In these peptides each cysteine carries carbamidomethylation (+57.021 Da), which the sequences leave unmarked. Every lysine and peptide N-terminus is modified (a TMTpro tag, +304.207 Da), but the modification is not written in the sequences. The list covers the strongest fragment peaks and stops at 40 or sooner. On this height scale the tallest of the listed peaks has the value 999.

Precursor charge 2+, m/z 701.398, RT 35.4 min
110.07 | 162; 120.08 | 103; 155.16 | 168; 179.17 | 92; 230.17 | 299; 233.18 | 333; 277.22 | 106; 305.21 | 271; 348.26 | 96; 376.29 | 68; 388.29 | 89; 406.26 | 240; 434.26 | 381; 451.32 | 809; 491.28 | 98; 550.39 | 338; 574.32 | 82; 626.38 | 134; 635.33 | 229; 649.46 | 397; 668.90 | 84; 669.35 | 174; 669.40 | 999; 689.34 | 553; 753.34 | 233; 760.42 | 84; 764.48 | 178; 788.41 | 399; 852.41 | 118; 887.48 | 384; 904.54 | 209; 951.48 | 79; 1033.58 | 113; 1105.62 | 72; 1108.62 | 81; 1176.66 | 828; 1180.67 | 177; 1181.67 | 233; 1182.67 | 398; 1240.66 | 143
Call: EGM(ox)DVVK (confidence 99%)
Modified residues: oxidation on M3; Molecular formula: C48[13C]14H106N10[15N]4O19S; Calculated mass: 1400.7830 Da; Backbone bonds with an ion: 6 of 6; Protein's organism: Homo sapiens; Observed mass: 1400.781 Da; Order not fixed by the main ion series: none
Peak annotations:
305.21  cleaved tag
406.26  a1
434.26  b1
451.32  y1
491.28  b2
550.39  y2
574.32  b3-CH4SO
649.46  y3
669.40  prec-CH4SO++
689.34  b4-CH4SO
753.34  b4
764.48  y4
788.41  b5-CH4SO
852.41  b5
887.48  b6-CH4SO
904.54  y6-CH4SO
951.48  b6

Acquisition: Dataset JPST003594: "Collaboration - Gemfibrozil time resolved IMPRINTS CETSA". Species of origin: Homo sapiens. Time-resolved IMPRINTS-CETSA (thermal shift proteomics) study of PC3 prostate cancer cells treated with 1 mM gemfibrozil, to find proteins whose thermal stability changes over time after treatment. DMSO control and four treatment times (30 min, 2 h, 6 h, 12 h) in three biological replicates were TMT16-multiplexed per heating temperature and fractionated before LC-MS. Conditions of this sample: strain: PC3; fraction: 7. Protease for the digest: trypsin. Instrument: Q Exactive; fragmentation: HCD.